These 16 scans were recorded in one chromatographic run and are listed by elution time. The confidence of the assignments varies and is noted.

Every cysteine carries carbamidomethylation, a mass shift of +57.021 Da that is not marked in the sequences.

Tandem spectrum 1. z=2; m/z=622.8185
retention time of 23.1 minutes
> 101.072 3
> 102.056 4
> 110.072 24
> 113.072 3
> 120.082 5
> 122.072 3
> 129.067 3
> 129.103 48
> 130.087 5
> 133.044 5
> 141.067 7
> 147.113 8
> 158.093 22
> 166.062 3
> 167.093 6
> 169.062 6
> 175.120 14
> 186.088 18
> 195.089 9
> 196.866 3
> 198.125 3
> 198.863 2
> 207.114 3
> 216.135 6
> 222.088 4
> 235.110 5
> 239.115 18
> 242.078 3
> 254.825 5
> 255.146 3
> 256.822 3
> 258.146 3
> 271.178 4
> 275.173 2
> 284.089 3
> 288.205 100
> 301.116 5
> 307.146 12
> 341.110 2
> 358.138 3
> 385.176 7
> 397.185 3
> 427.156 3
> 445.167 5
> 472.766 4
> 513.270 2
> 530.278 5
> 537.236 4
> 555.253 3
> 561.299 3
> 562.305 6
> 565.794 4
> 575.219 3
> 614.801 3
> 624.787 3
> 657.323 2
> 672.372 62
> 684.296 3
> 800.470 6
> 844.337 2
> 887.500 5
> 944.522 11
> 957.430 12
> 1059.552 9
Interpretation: NAN(deam)GSKPTADIR
Est. probability: 99%
Also possible: -
Calculated monoisotopic mass: 1243.6157 Da
Bonds covered: 8 of 11
Observed mass: 1243.622 Da
Fragment annotation: 175.120 (y1+), 288.205 (y2+), 672.372 (y6+), 800.470 (y7+), 887.500 (y8+), 944.522 (y9+), 472.766 (y9++), 1059.552 (y10+), 530.278 (y10++), 565.794 (y11++), 186.088 (b2+), 301.116 (b3+), 358.138 (b4+), 445.167 (b5+), 957.430 (b10+), 271.178 (y2-NH3+), 169.062 (b2-NH3+), 284.089 (b3-NH3+), 341.110 (b4-NH3+), 427.156 (b5-H2O+), 555.253 (b6-H2O+), 158.093 (a2+), 198.125 (int SK-H2O), 216.135 (int SK), 385.176 (int PTAD)

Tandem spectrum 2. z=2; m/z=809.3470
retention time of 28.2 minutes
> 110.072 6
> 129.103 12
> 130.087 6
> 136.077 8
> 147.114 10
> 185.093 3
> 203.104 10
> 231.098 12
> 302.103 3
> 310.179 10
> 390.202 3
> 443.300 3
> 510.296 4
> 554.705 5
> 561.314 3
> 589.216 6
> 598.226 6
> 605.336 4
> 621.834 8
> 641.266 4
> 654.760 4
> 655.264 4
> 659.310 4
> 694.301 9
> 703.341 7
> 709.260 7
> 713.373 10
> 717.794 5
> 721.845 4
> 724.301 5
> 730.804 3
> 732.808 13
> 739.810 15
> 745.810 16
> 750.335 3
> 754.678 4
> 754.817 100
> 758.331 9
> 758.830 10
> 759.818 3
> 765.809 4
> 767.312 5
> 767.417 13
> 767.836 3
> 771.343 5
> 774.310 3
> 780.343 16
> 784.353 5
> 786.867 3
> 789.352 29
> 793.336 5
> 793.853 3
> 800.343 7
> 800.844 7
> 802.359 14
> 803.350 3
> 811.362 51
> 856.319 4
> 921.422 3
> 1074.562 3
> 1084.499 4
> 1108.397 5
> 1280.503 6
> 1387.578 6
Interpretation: TESSEYHHDSLYK with a sodium ion in place of a proton (+21.982 Da); the site is not settled
Est. probability: 90%
Also possible: -
Observed mass: 1616.679 Da
Fragment annotation: 147.114 (y1+), 310.179 (y2+), 510.296 (y4+), 784.353 (y6+), 921.422 (y7+), 1084.499 (y8+), 1387.578 (y11+), 694.301 (y11++), 758.830 (y12++), 231.098 (b2+), 1108.397 (b9+), 554.705 (b9++), 598.226 (b10++), 654.760 (b11++), 129.103 (y1-H2O+), 130.087 (y1-NH3+), 589.216 (b10-H2O++), 203.104 (a2+), 800.343 (precursor-H2O++), 800.844 (precursor-NH3++), 110.072 (immonium H), 136.077 (immonium Y), 655.264 (b11++ isotope)

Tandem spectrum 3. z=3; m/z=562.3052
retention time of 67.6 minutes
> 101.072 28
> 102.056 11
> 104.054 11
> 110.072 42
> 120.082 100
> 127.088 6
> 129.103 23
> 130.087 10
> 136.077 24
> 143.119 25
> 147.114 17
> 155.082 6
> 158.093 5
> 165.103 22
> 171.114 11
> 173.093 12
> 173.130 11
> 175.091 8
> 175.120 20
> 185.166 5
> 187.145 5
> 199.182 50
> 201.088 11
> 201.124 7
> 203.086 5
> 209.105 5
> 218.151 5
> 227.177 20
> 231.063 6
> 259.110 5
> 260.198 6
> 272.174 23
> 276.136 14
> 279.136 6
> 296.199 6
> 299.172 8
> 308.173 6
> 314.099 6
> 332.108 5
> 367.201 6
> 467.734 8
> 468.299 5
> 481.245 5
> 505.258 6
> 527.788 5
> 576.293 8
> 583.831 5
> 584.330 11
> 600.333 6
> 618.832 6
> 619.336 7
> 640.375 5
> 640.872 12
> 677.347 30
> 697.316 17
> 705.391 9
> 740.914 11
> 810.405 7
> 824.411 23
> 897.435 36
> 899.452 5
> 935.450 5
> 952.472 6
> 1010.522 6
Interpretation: FQAVHEFQNLHAIK as its M+3 isotope
Est. probability: 80%
Also possible: other - 20%
Observed mass: 1683.894 Da (M+3 peak)
Fragment annotation: 147.114 (y1+), 260.198 (y2+), 468.299 (y4+), 618.832 (y10++), 276.136 (b2+), 129.103 (y1-H2O+), 130.087 (y1-NH3+), 259.110 (b2-NH3+), 299.172 (int QAV), 308.173 (int AVH), 101.072 (immonium Q), 102.056 (immonium E), 110.072 (immonium H), 120.082 (immonium F), 619.336 (y10++ isotope)

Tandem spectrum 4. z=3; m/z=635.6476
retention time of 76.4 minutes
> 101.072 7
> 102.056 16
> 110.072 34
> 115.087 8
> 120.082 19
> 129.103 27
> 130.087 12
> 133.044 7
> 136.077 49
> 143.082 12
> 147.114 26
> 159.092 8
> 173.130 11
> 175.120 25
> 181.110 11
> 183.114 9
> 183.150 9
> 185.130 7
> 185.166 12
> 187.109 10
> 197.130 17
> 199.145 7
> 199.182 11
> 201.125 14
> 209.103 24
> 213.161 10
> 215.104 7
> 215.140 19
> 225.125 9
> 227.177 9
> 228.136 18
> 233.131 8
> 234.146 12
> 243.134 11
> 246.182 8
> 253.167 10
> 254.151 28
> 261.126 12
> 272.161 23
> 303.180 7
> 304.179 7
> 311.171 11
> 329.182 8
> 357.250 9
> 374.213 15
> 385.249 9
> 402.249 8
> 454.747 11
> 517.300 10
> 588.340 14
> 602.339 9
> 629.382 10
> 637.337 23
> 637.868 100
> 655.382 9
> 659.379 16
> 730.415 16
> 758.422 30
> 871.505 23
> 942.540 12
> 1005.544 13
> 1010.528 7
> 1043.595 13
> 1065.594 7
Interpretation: EIEPSTTTEDAAAAAAEVK as its M+1 isotope
Est. probability: 90%
Also possible: -
Calculated monoisotopic mass: 1902.9058 Da
Bonds covered: 7 of 18
Observed mass: 1903.921 Da (M+1 peak)
Fragment annotation: 147.114 (y1+), 246.182 (y2+), 517.300 (y5+), 588.340 (y6+), 659.379 (y7+), 730.415 (y8+), 243.134 (b2+), 129.103 (y1-H2O+), 130.087 (y1-NH3+), 225.125 (b2-H2O+), 102.056 (a1+), 215.140 (a2+)

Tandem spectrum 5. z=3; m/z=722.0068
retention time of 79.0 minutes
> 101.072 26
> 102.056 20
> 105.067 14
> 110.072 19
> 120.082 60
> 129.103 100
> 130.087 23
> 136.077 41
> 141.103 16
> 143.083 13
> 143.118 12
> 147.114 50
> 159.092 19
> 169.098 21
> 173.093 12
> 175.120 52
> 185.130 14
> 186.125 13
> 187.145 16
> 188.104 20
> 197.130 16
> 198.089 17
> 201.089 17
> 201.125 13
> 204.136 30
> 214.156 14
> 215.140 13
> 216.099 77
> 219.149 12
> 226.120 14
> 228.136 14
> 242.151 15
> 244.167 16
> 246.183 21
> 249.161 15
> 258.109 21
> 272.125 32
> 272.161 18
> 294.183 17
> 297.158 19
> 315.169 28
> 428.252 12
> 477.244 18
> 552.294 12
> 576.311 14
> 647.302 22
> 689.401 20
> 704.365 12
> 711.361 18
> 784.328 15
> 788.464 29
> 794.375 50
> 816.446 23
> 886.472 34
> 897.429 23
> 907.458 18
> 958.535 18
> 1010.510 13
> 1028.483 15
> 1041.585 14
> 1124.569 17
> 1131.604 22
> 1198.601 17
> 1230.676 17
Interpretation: NTVLQNNNNDEIFNDGDVK as its M+1 isotope
Est. probability: 80%
Also possible: other - 20%
Observed mass: 2162.999 Da (M+1 peak)
Fragment annotation: 147.114 (y1+), 246.183 (y2+), 647.302 (y6+), 794.375 (y7+), 907.458 (y8+), 216.099 (b2+), 315.169 (b3+), 428.252 (b4+), 129.103 (y1-H2O+), 130.087 (y1-NH3+), 198.089 (b2-H2O+), 297.158 (b3-H2O+), 188.104 (a2+), 272.125 (int GDV), 101.072 (immonium Q), 102.056 (immonium E), 120.082 (immonium F)

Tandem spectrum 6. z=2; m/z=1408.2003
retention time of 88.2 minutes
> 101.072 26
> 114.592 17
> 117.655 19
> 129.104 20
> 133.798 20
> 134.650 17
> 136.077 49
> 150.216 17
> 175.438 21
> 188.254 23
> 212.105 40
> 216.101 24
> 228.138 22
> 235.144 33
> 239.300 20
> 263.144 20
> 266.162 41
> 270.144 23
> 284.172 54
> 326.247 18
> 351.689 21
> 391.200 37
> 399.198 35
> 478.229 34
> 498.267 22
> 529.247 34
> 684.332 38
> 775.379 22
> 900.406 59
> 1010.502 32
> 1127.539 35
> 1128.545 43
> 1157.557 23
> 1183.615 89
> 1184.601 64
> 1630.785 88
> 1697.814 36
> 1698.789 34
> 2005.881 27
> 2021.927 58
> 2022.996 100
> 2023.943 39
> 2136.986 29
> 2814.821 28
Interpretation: YVQSSINPNINSGNVVNLSEGEVDHK as its M+2 isotope
Est. probability: 70%
Also possible: YVQSSINPN(deam)INSGNVVNLSEGEVDHK as its M+1 isotope - 10%; other - 20%
The 1 Da shift has two readings: isotope or deamidation.
Observed mass: 2814.386 Da (M+2 peak)
Fragment annotation under the best match: 284.172 (y2+), 399.198 (y3+), 498.267 (y4+), 684.332 (y6+), 900.406 (y8+), 1127.539 (y10+), 1697.814 (y16+), 263.144 (b2+), 391.200 (b3+), 478.229 (b4+), 129.104 (y1-H2O+), 266.162 (y2-H2O+), 235.144 (a2+), 101.072 (immonium Q), 136.077 (immonium Y), 1128.545 (y10+ isotope)

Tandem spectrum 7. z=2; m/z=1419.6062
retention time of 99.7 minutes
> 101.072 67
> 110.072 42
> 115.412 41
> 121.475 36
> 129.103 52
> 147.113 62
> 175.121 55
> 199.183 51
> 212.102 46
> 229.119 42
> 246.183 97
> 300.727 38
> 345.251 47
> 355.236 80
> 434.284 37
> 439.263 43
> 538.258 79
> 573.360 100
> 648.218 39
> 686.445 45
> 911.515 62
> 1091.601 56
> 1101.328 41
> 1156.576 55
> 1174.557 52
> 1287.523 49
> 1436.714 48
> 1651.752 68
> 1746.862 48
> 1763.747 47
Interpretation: ILQTEEDEDDDDDEEDEDIVEVVK as its M+2 isotope
Est. probability: 90%
Also possible: -
Calculated monoisotopic mass: 2835.1829 Da
Bonds covered: 7 of 23
Observed mass: 2837.198 Da (M+2 peak)
Fragment annotation: 147.113 (y1+), 246.183 (y2+), 345.251 (y3+), 573.360 (y5+), 686.445 (y6+), 1763.747 (y15+), 355.236 (b3+), 129.103 (y1-H2O+), 1156.576 (y10-H2O+), 439.263 (b4-NH3+), 199.183 (a2+), 101.072 (immonium Q)

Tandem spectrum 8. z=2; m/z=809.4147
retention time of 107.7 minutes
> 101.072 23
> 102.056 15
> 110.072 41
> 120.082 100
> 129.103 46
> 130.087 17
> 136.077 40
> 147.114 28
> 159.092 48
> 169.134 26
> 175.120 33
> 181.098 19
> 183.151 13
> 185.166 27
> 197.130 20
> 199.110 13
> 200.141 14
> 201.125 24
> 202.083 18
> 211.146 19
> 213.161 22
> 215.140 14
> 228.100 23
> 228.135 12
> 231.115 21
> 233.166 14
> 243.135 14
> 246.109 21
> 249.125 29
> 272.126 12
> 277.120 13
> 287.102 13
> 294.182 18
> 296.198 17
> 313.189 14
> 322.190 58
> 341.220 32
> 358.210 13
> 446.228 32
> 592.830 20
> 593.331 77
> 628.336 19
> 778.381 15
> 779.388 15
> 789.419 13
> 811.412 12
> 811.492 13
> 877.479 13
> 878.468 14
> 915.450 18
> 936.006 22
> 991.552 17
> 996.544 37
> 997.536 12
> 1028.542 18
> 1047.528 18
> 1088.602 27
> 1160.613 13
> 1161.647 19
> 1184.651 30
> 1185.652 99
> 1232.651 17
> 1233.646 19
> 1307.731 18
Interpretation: DNGAVISLCNDGILR as its M+1 isotope
Est. probability: 35%
Also possible: other - 65%
Observed mass: 1616.815 Da (M+1 peak)
Fragment annotation: 175.120 (y1+), 1047.528 (y9+), 1160.613 (y10+), 287.102 (b3+), 202.083 (a2+)

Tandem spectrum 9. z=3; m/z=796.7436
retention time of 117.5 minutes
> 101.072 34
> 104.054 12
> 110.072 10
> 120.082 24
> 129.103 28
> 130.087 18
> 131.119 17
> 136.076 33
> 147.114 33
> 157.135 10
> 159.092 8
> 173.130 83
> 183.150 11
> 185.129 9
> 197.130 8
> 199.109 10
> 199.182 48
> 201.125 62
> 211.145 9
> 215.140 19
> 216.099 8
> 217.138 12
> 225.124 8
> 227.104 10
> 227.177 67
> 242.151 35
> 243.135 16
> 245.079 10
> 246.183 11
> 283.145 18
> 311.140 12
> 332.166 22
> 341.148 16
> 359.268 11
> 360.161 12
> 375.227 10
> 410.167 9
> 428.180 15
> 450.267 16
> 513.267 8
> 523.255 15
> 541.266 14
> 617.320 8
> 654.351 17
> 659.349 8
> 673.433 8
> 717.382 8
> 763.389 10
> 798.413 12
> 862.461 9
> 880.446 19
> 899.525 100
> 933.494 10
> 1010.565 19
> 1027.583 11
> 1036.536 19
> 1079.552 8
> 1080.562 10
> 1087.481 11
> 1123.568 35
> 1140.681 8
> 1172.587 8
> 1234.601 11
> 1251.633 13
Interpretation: TVMIDVDEDSAALQPENSIIVK as its M+1 isotope
Est. probability: 90%
Also possible: -
Calculated monoisotopic mass: 2386.1938 Da
Bonds covered: 9 of 21
Observed mass: 2387.209 Da (M+1 peak)
Fragment annotation: 147.114 (y1+), 246.183 (y2+), 359.268 (y3+), 673.433 (y6+), 899.525 (y8+), 450.267 (y8++), 1027.583 (y9+), 201.125 (b2+), 332.166 (b3+), 659.349 (b6+), 129.103 (y1-H2O+), 130.087 (y1-NH3+), 1010.565 (y9-NH3+), 173.130 (a2+), 341.148 (int PEN), 360.161 (int MID), 428.180 (int PENS), 541.266 (int PENSI), 654.351 (int PENSII), 101.072 (immonium Q), 104.054 (immonium M)

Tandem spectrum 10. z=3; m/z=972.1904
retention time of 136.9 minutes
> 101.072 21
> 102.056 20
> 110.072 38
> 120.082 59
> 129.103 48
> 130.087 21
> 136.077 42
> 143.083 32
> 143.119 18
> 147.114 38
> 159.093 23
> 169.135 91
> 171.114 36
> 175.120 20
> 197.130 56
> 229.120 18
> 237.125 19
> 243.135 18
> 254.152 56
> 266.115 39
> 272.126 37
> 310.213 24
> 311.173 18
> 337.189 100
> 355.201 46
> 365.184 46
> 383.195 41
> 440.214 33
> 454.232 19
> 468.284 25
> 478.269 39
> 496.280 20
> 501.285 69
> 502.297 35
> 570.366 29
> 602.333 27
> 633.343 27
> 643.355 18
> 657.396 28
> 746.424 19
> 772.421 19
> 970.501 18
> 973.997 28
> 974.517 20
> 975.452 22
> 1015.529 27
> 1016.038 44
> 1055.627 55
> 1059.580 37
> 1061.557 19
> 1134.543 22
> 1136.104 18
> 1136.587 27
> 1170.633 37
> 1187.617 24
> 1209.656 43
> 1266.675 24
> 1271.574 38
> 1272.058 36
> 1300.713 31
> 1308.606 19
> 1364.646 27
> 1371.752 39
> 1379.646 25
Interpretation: EGPVIFVAAPHHNQFVDPVLLMNQIK as its M+1 isotope
Est. probability: 75%
Also possible: EGPVIFVAAPHHN(deam)QFVDPVLLMNQIK - 10%; other - 15%
The 1 Da shift has two readings: isotope or deamidation.
Observed mass: 2913.549 Da (M+1 peak)
Fragment annotation under the best match: 147.114 (y1+), 502.297 (y4+), 633.343 (y5+), 746.424 (y6+), 1055.627 (y9+), 1170.633 (y10+), 1015.529 (y17++), 1136.104 (y20++), 1209.656 (y21++), 383.195 (b4+), 496.280 (b5+), 643.355 (b6+), 129.103 (y1-H2O+), 130.087 (y1-NH3+), 243.135 (y4-NH3++), 266.115 (b3-H2O+), 365.184 (b4-H2O+), 478.269 (b5-H2O+), 102.056 (a1+), 355.201 (a4+), 468.284 (a5+), 254.152 (int GPV), 310.213 (int PVI), 101.072 (immonium Q), 110.072 (immonium H), 120.082 (immonium F), 1016.038 (y17++ isotope)

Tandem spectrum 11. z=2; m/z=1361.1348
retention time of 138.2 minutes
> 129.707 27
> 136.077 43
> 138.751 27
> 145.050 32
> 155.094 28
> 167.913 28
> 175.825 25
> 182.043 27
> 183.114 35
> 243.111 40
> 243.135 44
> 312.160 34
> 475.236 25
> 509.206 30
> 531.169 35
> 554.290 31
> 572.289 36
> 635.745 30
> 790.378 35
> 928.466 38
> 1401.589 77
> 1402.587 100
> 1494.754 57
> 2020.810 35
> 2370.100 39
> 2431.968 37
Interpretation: EIVTEINQYVEPGMANQFFDSCK as its M+2 isotope
Est. probability: 50%
Also possible: EIVTEIN(deam)QYVEPGMANQFFDSCK as its M+1 isotope - 5%; other - 45%
The 1 Da shift has two readings: isotope or deamidation.
Observed mass: 2720.255 Da (M+2 peak)
Fragment annotation under the best match: 509.206 (y4+), 1401.589 (y12+), 243.135 (b2+), 572.289 (b5+), 554.290 (b5-H2O+), 136.077 (immonium Y), 1402.587 (y12+ isotope)

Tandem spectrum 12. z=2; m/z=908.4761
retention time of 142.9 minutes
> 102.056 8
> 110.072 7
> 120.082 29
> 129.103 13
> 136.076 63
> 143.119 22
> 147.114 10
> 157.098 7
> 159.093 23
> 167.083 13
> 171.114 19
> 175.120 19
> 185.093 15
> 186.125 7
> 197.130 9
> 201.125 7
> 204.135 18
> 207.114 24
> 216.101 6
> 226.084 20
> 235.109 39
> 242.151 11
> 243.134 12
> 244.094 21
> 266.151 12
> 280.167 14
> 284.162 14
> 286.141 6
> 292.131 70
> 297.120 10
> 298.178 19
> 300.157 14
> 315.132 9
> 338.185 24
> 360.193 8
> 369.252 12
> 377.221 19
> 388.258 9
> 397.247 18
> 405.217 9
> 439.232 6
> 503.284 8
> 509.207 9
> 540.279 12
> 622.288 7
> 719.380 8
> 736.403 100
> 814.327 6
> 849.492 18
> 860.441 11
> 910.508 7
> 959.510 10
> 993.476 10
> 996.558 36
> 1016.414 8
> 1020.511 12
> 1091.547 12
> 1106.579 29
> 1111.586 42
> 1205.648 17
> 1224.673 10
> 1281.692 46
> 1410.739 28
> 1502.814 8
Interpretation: YAGLEGLDFIPVTTYR as its M+1 isotope
Est. probability: 99%
Also possible: -
Calculated monoisotopic mass: 1813.9251 Da
Bonds covered: 13 of 15
Observed mass: 1814.938 Da (M+1 peak)
Fragment annotation: 175.120 (y1+), 338.185 (y2+), 439.232 (y3+), 540.279 (y4+), 736.403 (y6+), 849.492 (y7+), 996.558 (y8+), 1111.586 (y9+), 1224.673 (y10+), 1281.692 (y11+), 1410.739 (y12+), 235.109 (b2+), 292.131 (b3+), 405.217 (b4+), 719.380 (y6-NH3+), 207.114 (a2+), 377.221 (a4+), 143.119 (int GL-CO), 171.114 (int GL), 197.130 (int PV), 201.125 (int VT), 242.151 (int AGL), 243.134 (int LE), 280.167 (int PVT-H2O), 286.141 (int GLD), 298.178 (int PVT), 300.157 (int GLE), 102.056 (immonium E), 120.082 (immonium F), 136.076 (immonium Y)

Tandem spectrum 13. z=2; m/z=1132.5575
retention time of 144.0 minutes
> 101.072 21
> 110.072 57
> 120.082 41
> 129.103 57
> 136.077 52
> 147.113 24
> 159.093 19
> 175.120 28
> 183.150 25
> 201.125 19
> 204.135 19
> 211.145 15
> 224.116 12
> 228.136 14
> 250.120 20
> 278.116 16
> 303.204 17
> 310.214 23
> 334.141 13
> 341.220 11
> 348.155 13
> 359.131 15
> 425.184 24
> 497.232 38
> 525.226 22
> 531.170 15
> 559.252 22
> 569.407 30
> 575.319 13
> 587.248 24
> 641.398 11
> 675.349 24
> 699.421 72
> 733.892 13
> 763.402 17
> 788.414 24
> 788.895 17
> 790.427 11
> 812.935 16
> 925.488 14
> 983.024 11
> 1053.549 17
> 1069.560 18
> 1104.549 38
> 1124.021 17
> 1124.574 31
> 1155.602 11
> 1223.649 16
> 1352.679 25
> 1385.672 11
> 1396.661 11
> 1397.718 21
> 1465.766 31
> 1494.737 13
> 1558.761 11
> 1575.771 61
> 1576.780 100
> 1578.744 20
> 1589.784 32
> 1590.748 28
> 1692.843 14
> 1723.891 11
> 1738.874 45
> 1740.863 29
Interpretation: ICNHPFVFEEVESVLNSSR as its M+1 isotope
Est. probability: 25%
Also possible: other - 75%
Observed mass: 2263.100 Da (M+1 peak)
Fragment annotation: 175.120 (y1+), 1494.737 (y13+), 1738.874 (y15+), 525.226 (b4+), 497.232 (a4+), 110.072 (immonium H), 120.082 (immonium F)

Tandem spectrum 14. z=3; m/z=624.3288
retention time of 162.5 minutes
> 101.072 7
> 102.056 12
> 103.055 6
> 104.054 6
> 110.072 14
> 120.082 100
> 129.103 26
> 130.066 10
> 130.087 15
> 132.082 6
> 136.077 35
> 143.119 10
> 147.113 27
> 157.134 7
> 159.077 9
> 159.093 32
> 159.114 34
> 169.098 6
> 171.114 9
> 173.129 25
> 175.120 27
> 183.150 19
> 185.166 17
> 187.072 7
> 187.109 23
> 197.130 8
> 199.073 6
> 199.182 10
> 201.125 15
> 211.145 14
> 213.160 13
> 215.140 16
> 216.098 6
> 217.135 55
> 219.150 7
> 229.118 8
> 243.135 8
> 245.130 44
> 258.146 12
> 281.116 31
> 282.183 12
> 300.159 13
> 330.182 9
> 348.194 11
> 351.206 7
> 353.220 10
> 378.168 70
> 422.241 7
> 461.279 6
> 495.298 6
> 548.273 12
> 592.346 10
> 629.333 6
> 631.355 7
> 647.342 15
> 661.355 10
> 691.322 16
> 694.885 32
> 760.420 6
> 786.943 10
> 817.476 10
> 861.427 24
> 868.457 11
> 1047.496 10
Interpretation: SVAPLAAAAAWGLSQWDR as its M+1 isotope
Est. probability: 85%
Also possible: other - 15%
Calculated monoisotopic mass: 1868.9533 Da
Bonds covered: 5 of 17
Observed mass: 1869.965 Da (M+1 peak)
Fragment annotation: 175.120 (y1+), 691.322 (y5+), 861.427 (y7+), 187.109 (b2+), 258.146 (b3+), 169.098 (b2-H2O+), 592.346 (b7-H2O+), 159.114 (a2+), 101.072 (immonium Q), 159.093 (immonium W)

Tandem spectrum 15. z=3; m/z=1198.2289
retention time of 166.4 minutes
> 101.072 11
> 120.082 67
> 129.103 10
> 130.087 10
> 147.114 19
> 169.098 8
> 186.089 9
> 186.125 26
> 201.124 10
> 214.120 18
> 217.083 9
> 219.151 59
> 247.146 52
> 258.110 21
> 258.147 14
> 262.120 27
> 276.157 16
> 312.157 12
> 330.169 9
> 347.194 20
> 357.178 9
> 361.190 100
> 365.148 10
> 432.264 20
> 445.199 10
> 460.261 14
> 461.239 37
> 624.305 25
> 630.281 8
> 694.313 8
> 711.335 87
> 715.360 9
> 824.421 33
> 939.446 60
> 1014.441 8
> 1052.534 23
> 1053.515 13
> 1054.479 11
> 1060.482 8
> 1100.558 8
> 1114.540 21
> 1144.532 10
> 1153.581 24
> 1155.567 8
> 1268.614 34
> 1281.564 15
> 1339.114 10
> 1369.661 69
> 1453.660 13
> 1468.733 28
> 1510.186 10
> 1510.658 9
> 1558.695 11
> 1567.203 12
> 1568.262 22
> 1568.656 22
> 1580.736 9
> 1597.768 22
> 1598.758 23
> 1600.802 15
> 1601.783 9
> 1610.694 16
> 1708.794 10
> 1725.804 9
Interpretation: VFNVNNNDNIDTIDSGLQEVTDTIDISYNAEK + a sodium ion in place of a proton (+21.982 Da) (site open)
Est. probability: 90%
Also possible: -
Observed mass: 3591.665 Da
Fragment annotation: 147.114 (y1+), 276.157 (y2+), 347.194 (y3+), 461.239 (y4+), 624.305 (y5+), 711.335 (y6+), 824.421 (y7+), 939.446 (y8+), 1052.534 (y9+), 1153.581 (y10+), 1268.614 (y11+), 1369.661 (y12+), 1468.733 (y13+), 1597.768 (y14+), 1725.804 (y15+), 1060.482 (y19++), 1510.186 (y27++), 1567.203 (y28++), 247.146 (b2+), 361.190 (b3+), 460.261 (b4+), 1144.532 (b10+), 1610.694 (b14+), 129.103 (y1-H2O+), 130.087 (y1-NH3+), 258.147 (y2-H2O+), 330.169 (y3-NH3+), 694.313 (y6-NH3+), 1580.736 (y14-NH3+), 1708.794 (y15-NH3+), 1558.695 (y28-NH3++), 1014.441 (b9-NH3+), 219.151 (a2+), 432.264 (a4+), 186.089 (int NA), 186.125 (int NV-CO), 201.124 (int VT), 214.120 (int NV), 217.083 (int DT), 258.110 (int QE), 262.120 (int FN), 357.178 (int QEV), 365.148 (int SYN), 445.199 (int EVTD), 101.072 (immonium Q), 120.082 (immonium F), 1598.758 (y14+ isotope)

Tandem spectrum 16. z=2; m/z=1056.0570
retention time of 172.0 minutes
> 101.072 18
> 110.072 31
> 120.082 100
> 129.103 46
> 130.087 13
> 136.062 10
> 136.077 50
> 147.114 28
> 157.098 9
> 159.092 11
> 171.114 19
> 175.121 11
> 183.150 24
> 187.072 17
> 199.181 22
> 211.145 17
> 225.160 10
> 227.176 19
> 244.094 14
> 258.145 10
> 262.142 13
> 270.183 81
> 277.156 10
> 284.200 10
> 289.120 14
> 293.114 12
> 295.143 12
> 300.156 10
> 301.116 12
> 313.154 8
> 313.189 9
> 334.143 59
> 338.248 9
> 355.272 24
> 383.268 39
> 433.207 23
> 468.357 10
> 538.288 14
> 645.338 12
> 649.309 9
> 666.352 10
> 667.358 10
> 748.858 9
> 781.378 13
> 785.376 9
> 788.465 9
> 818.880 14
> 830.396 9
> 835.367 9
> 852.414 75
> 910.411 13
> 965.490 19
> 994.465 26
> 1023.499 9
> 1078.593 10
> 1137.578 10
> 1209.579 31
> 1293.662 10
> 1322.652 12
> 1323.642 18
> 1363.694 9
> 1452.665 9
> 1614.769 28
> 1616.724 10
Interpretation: LGVLIYEIGELEDQYIDK as its M+1 isotope
Est. probability: 99%
Also possible: -
Calculated monoisotopic mass: 2109.0882 Da
Bonds covered: 13 of 17
Observed mass: 2110.099 Da (M+1 peak)
Fragment annotation: 147.114 (y1+), 262.142 (y2+), 538.288 (y4+), 666.352 (y5+), 781.378 (y6+), 910.411 (y7+), 1023.499 (y8+), 1209.579 (y10+), 1322.652 (y11+), 1614.769 (y13+), 171.114 (b2+), 270.183 (b3+), 383.268 (b4+), 788.465 (b7+), 129.103 (y1-H2O+), 130.087 (y1-NH3+), 355.272 (a4+), 300.156 (int EIG), 101.072 (immonium Q), 136.077 (immonium Y), 667.358 (y5+ isotope)

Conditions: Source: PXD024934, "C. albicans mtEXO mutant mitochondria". The biological material was derived from Candida albicans. Sample conditions: material: isolated mitochondria; extract: FASP trypsin digest. Enzyme: trypsin. Instrument: LTQ Orbitrap Elite; fragmentation: HCD.